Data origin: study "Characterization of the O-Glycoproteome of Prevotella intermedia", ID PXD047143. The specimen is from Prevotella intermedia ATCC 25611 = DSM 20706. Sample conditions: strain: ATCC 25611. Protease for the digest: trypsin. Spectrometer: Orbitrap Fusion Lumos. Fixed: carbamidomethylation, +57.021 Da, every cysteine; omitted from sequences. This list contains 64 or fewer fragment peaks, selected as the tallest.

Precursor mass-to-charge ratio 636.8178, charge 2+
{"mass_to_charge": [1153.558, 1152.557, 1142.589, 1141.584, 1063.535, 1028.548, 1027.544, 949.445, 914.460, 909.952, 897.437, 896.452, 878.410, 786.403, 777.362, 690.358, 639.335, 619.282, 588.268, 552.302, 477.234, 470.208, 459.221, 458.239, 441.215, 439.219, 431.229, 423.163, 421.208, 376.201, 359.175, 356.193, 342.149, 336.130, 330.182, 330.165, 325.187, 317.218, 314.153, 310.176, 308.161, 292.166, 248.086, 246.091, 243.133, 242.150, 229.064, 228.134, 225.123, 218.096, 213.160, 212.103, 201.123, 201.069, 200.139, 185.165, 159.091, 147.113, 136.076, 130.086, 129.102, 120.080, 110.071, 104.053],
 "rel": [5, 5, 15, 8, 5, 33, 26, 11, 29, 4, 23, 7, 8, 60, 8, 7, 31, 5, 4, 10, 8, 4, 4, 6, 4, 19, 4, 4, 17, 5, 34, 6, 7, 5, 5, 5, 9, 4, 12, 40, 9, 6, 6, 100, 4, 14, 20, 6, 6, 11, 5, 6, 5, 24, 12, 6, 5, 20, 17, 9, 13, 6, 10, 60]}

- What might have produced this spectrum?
  1. MNLQFSIEYK - confident, 99%

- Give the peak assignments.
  {"imm M": 104.05, "imm F": 120.08, "y1-H2O": 129.10, "y1-NH3": 130.09, "imm Y": 136.08, "y1": 147.11, "int(NL-CO)": 200.14, "int(SI)": 201.12, "a2": 218.10, "int(IE-H2O)": 225.12, "int(NL)": 228.13, "b2-NH3": 229.06, "int(LQ)": 242.15, "int(IE)": 243.13, "b2": 246.09, "y2-H2O": 292.17, "y2": 310.18, "int(SIE)": 330.17, "b3-NH3": 342.15, "int(NLQ)": 356.19, "b3": 359.18, "y3-H2O": 421.21, "y3": 439.22, "b4-NH3": 470.21, "int(FSIE)": 477.23, "y4": 552.30, "y5": 639.34, "y6": 786.40, "y7-H2O": 896.45, "y7-NH3": 897.44, "y7": 914.46, "y8": 1027.54, "y8 13C": 1028.55, "y9": 1141.58}

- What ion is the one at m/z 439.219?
  m/z 439.219 corresponds to y3, i.e. the last 3 residues (EYK), charge 1+.

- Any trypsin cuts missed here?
  None were missed.